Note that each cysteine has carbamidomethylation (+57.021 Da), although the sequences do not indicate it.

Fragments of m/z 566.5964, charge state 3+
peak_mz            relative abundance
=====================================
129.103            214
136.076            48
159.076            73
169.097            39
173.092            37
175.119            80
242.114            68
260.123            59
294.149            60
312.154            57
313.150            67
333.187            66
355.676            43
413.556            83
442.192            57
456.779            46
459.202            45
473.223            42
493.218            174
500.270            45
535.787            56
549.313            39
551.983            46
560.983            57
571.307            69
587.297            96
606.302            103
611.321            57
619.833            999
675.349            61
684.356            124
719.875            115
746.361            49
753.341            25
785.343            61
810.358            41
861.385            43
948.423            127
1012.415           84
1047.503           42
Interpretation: KTYGHVSDGM[Oxidation]ICSAR
Confidence: secure, 99%
Not ruled out: nothing close
Mods: oxidation on M10; Formula: C69H112N22O24S2; Calculated mass: 1696.7661 Da; Mass error: +0.7 ppm; Matched intensity: 30%; Protein's organism: Frankia alni
Annotation: 136.08 imm(Y) | 175.12 y1 | 294.15 b5(2+) | 333.19 y3 | 473.22 b9(2+) | 493.22 y4 | 587.30 b5 | 606.30 y5 | 746.36 y7-CH4SO | 753.34 y6 | 785.34 y14(2+) | 810.36 y7 | 861.39 y8-CH4SO | 948.42 y9-CH4SO | 1012.42 y9

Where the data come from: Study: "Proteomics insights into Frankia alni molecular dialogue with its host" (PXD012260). Species of origin: Frankia alni ACN14a. Sample details: strain: ACN14a. The sample was digested using trypsin. Spectra were acquired on Q Exactive.